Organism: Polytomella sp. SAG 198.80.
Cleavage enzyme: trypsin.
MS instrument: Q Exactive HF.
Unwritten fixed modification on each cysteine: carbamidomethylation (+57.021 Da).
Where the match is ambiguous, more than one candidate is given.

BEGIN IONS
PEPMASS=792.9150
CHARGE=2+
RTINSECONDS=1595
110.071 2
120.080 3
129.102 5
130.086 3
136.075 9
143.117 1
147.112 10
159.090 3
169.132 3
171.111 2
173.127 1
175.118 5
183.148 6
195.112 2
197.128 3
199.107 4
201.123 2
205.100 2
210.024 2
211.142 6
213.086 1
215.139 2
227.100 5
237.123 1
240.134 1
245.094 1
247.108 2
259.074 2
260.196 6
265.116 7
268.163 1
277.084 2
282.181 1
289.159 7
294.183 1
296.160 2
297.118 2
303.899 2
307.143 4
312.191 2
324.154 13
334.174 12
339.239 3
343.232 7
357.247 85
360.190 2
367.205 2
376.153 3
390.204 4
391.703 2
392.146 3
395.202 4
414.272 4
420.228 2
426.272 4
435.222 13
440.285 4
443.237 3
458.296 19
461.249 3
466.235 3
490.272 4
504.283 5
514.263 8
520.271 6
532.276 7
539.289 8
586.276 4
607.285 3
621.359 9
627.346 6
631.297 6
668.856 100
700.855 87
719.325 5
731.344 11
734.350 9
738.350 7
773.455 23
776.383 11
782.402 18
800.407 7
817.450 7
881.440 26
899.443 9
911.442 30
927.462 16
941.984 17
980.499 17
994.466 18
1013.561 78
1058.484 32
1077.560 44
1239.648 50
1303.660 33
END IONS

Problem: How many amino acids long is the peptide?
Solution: 14 residues.

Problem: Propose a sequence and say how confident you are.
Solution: AIPPEPVYVEM[Oxidation]PVK
Estimated confidence: 99%

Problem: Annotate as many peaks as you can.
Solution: 147.112 = y_1 +K; 343.232 = y_3 +PV; 490.272 = y_4 +M[Oxidation]; 881.440 = y_7 +YVE; 980.499 = y_8 +V; 1077.560 = y_9 +P; 539.289 = y_9++; 1303.660 = y_11 +PE; 700.855 = y_12++ +P; 282.181 = b_3 +AIP; 129.102 = y_1-H2O; 130.086 = y_1-NH3; 426.272 = y_4-CH4SO; 1013.561 = y_9-CH4SO; 1239.648 = y_11-CH4SO; 668.856 = y_12-CH4SO++; 324.154 = internal PPE; 360.190 = internal PVY; 376.153 = internal VEM[Oxidation]; 520.271 = internal PPEPV; 136.075 = imm Y
Looks chimeric with: LSGHAGQSLGAWLCK, 2+, precursor 792.90. Ions: 201.123 = b_2; 307.143 = y_2; 395.202 = b_4; 420.228 = y_3; 466.235 = b_5; 738.350 = b_8